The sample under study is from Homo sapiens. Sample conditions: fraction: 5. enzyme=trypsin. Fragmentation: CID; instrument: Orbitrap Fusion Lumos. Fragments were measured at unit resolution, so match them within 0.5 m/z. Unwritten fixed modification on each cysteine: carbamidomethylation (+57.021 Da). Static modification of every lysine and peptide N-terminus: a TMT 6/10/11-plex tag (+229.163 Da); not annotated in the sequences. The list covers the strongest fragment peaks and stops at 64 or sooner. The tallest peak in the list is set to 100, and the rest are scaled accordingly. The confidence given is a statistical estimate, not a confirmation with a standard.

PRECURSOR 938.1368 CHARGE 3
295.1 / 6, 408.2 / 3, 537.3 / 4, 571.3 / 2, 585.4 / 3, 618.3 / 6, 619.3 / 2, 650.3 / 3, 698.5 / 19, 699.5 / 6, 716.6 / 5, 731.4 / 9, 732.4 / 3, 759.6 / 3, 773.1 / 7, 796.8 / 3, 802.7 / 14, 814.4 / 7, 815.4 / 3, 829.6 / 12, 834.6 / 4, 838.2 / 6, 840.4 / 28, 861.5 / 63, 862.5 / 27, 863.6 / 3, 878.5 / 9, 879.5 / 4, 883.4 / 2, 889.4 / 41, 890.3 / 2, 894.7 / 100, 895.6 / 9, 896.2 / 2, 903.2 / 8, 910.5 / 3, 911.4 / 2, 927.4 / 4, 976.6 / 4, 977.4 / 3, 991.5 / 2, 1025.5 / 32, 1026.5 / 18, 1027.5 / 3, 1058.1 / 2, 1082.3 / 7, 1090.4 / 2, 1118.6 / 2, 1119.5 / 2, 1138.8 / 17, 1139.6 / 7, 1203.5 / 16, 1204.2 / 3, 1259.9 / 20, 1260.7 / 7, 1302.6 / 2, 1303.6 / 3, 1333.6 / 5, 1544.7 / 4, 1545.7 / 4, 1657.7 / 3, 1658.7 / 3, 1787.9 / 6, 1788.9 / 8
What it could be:
  ELLLYPCGQQDQLPDYLELFE (confident, 99%)
Modified residues: only the fixed ones
Share of listed intensity explained: 60%
Bonds covered: 12 of 20
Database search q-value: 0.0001
Taxon: Homo sapiens
Stretches of unproven order: E1-L3, P6-C7, G8-Q9, D11-Q12, P14-Y16, F20-E21
Annotation:
295.1  y2
408.2  y3
537.3  y4
650.3  y5
1025.5  y8
585.4  b3
698.5  b4
861.5  b5
1118.6  b7
1303.6  b9
716.6  b10++
838.2  b12++
1787.9  b13
894.7  b13++
1082.3  b16++
1203.5  b18++
1259.9  b19++
910.5  y7-H2O
991.5  b15-H2O++
1138.8  b17++ or y9
699.5  b4 13C
862.5  b5 13C
1026.5  y8 13C
1788.9  b13 13C